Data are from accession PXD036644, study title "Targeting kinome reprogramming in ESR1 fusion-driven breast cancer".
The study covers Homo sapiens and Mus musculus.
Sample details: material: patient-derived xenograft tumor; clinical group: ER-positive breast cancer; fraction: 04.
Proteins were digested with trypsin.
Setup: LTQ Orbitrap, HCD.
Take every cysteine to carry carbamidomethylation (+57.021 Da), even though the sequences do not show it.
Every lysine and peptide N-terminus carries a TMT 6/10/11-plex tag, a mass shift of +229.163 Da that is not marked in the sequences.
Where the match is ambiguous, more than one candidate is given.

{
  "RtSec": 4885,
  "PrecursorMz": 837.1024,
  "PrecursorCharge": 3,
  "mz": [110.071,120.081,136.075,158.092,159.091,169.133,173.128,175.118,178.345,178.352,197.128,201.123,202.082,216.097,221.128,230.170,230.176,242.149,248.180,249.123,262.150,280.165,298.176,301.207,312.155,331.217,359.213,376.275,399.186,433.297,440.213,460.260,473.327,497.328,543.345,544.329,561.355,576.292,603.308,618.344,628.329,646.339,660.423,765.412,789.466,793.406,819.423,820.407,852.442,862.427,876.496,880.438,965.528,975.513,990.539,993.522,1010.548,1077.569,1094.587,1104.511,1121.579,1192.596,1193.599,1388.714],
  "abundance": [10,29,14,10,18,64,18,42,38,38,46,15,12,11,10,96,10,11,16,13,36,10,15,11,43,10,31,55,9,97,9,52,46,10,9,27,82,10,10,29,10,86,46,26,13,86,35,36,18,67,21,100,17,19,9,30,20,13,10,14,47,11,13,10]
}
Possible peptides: {"ETWFSLQPVDSNSEVQGK": 0.99}
Mods: only the fixed ones
Elemental formula: C106[13C]8H175N25[15N]2O36
Precursor mass error: -1.9 ppm
Share of listed intensity explained: 75%
From protein: Ras GTPase-activating protein 2 (RASA2, Q15283)
Observed mass: 2508.285 Da
Fragment matches:
376.275  y1+
433.297  y2+
561.355  y3+
660.423  y4+
789.466  y5+
876.496  y6+
990.539  y7+
1077.569  y8+
1192.596  y9+
1388.714  y11+
359.213  b1+
460.260  b2+
646.339  b3+
793.406  b4+
880.438  b5+
993.522  b6+
1121.579  b7+
543.345  y3-H2O+
544.329  y3-NH3+
628.329  b3-H2O+
862.427  b5-H2O+
975.513  b6-H2O+
331.217  a1+
618.344  a3+
765.412  a4+
852.442  a5+
965.528  a6+
169.133  int(PV-CO)
173.128  int(SL-CO)
197.128  int(PV)
201.123  int(SL)
202.082  int(SN)
242.149  int(LQ)
312.155  int(PVD)
399.186  int(PVDS)
440.213  int(QPVD)
120.081  immonium F
159.091  immonium W
230.170  whole tag
1193.599  y9+ iso1